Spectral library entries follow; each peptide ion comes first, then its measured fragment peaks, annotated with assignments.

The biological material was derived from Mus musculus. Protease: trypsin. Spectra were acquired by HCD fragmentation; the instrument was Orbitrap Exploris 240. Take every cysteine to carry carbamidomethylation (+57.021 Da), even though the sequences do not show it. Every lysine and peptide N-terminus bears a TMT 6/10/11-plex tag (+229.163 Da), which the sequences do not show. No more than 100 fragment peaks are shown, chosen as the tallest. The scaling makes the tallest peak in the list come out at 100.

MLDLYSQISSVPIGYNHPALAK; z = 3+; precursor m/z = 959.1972
110.071 26 imm(H)
120.081 3
136.075 22 imm(Y)
169.097 3 PA internal
183.149 7 PI-CO internal
211.144 4 PI internal
216.098 8 SQ internal
224.114 3 NH-CO internal
230.170 23 cleaved tag
235.082 2
235.119 3 HP internal
252.109 4 NH internal
268.165 6 PIG internal
284.160 3 SVP internal
327.129 2
333.215 3 a1
361.210 7 b1
364.746 3 y5++
376.275 17 y1
403.233 4
424.271 5
431.228 2 PIGY internal
433.238 6
433.275 2 y6++
444.199 4
447.312 18 y2
450.254 4
463.268 2
467.748 6
472.193 3 GYNH internal
474.294 5 b2
476.753 6
507.316 3
528.244 4
531.777 3
545.271 5 PIGYN internal
560.396 14 y3
589.321 31 b3
597.323 10
600.340 4 y9++
631.433 12 y4
638.344 2
642.377 3
654.335 8
665.301 2
682.330 10 PIGYNH internal
696.895 4 y11-NH3++
702.405 37 b4
705.408 13 y11++
710.407 7
710.933 3
727.483 3
728.444 2
728.485 100 y5
743.424 2
768.517 2
837.474 4 a5
838.467 10
847.533 3
849.504 4
851.487 3
852.489 3
865.469 32 b5
865.544 8 y6
925.528 3
934.489 7 b6-H2O
943.541 3
944.544 3
952.500 14 b6
963.500 2
969.527 3
979.588 5 y7
1019.076 3
1019.578 6
1034.545 3
1052.562 6 a7
1056.626 3
1057.627 3
1062.548 9 b7-H2O
1080.558 30 b7
1142.649 2 y8
1169.709 2
1170.713 3
1193.644 13 b8
1199.672 8 y9
1262.657 3 b9-H2O
1280.676 7 b9
1312.754 2 y10
1331.684 4
1332.690 4
1339.712 2 a10
1349.696 15 b10-H2O
1359.742 3
1367.706 6 b10
1392.786 3 y11-NH3
1409.809 18 y11
1438.779 3 a11
1448.764 10 b11-H2O
1466.775 5 b11
1688.898 2
How sure: 99%

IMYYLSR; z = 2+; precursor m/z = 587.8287
110.071 21
112.087 13 imm(R-NH3)
115.086 8
116.070 14
120.081 32
133.043 4
136.075 96 imm(Y)
136.080 4
157.108 3 y1-H2O
157.133 3
158.092 21 y1-NH3
159.091 3
173.149 8
175.119 72 y1
176.159 5
183.149 13
185.092 3
186.153 8
188.159 8
201.123 4 LS internal
202.118 4
211.144 3
229.186 3
230.170 100 cleaved tag
245.124 21 y2-NH3
245.133 3
249.160 5 YL-CO internal
262.150 9 y2
267.116 6 MY-CO internal
277.154 4 YL internal
295.111 16 MY internal
299.139 5 YY-CO internal
315.259 27 a1
327.133 7 YY internal
343.254 39 b1
358.208 10 y3-NH3
375.235 6 y3
376.275 34
431.244 3
431.759 3
434.259 12
446.299 6 a2
458.174 15 MYY internal
463.306 3
473.328 13
474.294 52 b2
487.308 3
489.360 3
491.301 8
505.317 3
507.315 5
515.302 3
521.271 7 y4-NH3
523.344 3
533.328 25
538.297 9 y4
544.330 6
568.846 3
571.364 4
576.355 3
578.822 9 parent-H2O++
579.325 10 parent-H2O++ isotope
592.349 6
609.362 13 a3
615.300 3
621.358 4
637.311 3
637.357 83 b3
673.372 6
700.407 9
701.362 11 y5
701.452 6
724.450 4
729.448 10
736.384 3
742.393 5
752.378 11
760.404 9
768.429 3
771.445 12
772.425 16 a4
800.421 62 b4
800.487 10
814.389 3 y6-H2O
832.401 37 y6
844.460 4
865.464 3
885.514 3 a5
913.503 14 b5
923.465 4
945.487 13
973.539 3
999.501 5
1000.501 8
1001.528 7
1002.510 8
1016.439 3
1016.522 30
1017.522 62
1020.531 59
How sure: 99%

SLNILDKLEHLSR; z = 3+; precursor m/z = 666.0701
110.071 59 imm(H)
112.087 8 imm(R-NH3)
113.071 7
116.070 6
120.081 33
136.075 20
158.092 9 y1-NH3
159.091 5
173.149 10
175.119 75 y1
175.156 5
176.159 9
183.149 5
186.153 6
188.159 6
201.123 6 LS internal
230.169 100 cleaved tag
251.150 9 HL internal
262.150 11 y2
289.207 7 a1
315.259 6
317.202 22 b1
343.254 10
369.229 5
375.235 11 y3
376.275 29
400.275 6
402.291 7 a2
430.286 14 b2
456.337 6
473.329 7
489.359 6
495.266 9 y4-NH3
512.293 46 y4
516.333 5 a3
541.326 12
541.660 13
543.363 7
544.328 41 b3
556.342 83 y7++
560.352 14
600.395 6
613.856 5 y8++
621.893 32 b7++
629.418 12 a4
641.335 12 y5
643.406 7
645.374 7
656.403 5
657.412 32 b4
660.065 18 parent-H2O+++
660.398 27 parent-NH3+++
664.438 9
670.399 8 y9++
674.355 9
678.436 19 b8++
685.451 5
687.407 5
692.345 12
726.937 6 y10++
728.958 12
742.455 5
742.956 69 b9++
754.416 12 y6
759.435 7
770.495 14 b5
783.959 8 y11++
787.438 10
797.489 12
799.513 7
811.486 28 b10++
814.493 6
815.497 7
840.504 13 y12++
868.025 5 b11++
874.459 12
884.018 24
885.523 52 b6
900.522 7
902.537 8 b12-H2O++
911.028 11
911.529 25
919.536 28
920.037 86
927.582 6
953.549 5
954.547 11
956.560 11
957.559 11
987.568 10
1009.465 11
1100.647 6
1111.680 9 y7
1171.681 15
1172.681 28
1226.706 10 y8
1339.785 10 y9
1679.943 7
1681.937 11
1685.963 11
How sure: 99%